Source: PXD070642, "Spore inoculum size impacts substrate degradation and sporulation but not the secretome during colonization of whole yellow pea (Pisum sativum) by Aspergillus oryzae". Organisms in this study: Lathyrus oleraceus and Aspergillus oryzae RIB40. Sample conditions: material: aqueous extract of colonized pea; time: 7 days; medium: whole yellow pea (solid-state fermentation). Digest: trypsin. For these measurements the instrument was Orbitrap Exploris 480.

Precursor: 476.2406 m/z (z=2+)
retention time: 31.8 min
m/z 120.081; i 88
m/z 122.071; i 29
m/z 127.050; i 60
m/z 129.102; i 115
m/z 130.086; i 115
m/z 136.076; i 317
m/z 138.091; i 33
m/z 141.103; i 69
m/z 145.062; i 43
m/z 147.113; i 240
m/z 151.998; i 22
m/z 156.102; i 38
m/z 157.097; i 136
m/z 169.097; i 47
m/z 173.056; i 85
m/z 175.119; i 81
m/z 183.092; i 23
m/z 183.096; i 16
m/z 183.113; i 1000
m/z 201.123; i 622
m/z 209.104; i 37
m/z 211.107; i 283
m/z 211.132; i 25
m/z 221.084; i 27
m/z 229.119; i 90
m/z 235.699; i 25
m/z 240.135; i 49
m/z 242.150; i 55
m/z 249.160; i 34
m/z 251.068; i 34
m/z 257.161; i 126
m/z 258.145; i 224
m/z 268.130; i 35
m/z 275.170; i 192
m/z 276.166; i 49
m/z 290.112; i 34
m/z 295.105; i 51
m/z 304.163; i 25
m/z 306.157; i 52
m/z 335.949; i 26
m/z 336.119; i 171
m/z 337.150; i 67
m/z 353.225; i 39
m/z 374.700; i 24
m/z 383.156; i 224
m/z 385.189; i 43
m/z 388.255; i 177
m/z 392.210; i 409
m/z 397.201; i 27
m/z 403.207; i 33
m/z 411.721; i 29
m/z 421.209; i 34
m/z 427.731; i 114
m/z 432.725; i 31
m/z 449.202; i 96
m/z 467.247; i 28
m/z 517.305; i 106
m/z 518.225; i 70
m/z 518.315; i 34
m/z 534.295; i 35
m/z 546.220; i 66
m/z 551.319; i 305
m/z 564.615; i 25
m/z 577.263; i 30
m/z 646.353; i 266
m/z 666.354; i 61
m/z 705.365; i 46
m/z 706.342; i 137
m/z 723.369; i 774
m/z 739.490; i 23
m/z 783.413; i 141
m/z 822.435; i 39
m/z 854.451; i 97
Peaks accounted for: y6+ = 723.369; a2+ = 201.123; imm. Y = 136.076; y4+ = 551.319; b2-H2O+ = 211.107; y1+ = 147.113; a3+ = 258.145; b4-H2O+ = 383.156; y2+ = 275.170; y3+ = 388.255; int GDY = 336.119; y6-NH3+ = 706.342; int VG = 157.097; y2-H2O+ = 257.161; y1-NH3+ = 130.086; y1-H2O+ = 129.102; int GDYL = 449.202; b2+ = 229.119; int GD = 173.056; b5-H2O+ = 546.220; y5+ = 666.354; int LQ = 242.150; y4++ = 276.166; y6-H2O+ = 705.365; int GD-CO = 145.062; y7+ = 822.435; b3-H2O+ = 268.130; y4-NH3+ = 534.295; y7-NH3++ = 403.207; y7++ = 411.721
Candidate peptides:
1. EVGDYLQK [99%]
Modified residues: none
Chemical formula: C42H66N10O15
Calculated mass: 950.4709 Da
Explained intensity: 58%
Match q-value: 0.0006
Protein match: Ribonuclease T2 (rntB, P10281)
Residues the ladder does not order: none